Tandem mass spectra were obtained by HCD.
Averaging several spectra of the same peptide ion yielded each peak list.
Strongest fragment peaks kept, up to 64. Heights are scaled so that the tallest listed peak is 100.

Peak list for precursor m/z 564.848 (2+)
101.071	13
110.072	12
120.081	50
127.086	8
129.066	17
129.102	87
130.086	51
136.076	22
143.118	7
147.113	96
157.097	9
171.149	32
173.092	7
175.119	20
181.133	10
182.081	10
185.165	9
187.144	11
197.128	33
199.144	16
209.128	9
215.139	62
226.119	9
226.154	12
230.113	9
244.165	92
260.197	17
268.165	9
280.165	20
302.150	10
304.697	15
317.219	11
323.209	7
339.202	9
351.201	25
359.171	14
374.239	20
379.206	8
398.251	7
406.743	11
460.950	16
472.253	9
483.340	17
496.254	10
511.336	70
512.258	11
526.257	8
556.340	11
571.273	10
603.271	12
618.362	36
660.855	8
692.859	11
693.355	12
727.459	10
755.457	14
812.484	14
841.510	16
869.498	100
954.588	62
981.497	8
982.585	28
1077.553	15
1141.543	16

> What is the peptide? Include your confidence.
(+57.02)-RALIPFGGIK
Estimated probability: 99%

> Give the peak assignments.
147.113 (y1); 260.197 (y2); 317.219 (y3); 374.239 (y4); 618.362 (y6); 398.251 (b3); 511.336 (b4); 304.697 (b5^2); 755.457 (b6); 812.484 (b7); 406.743 (b7^2); 869.498 (b8); 982.585 (b9); 129.102 (y1-H2O); 130.086 (y1-NH3); 483.340 (a4); 727.459 (a6); 841.510 (a8); 954.588 (a9); 556.340 (precursor-NH3^2); 302.150 (internal PFG); 359.171 (internal PFGG); 472.253 (internal PFGGI); 120.081 (immonium F)

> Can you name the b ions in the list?
b3, b4, b5, b6, b7, b8 and b9.

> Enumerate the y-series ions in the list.
y1, y2, y3, y4 and y6.

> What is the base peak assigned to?
For m/z 869.498, the assignment is b8: the first 8 residues (RALIPFGG), charge 1+.

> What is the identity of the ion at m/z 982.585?
The ion observed at m/z 982.585 is b9. It represents the first 9 residues (RALIPFGGI), charge 1+.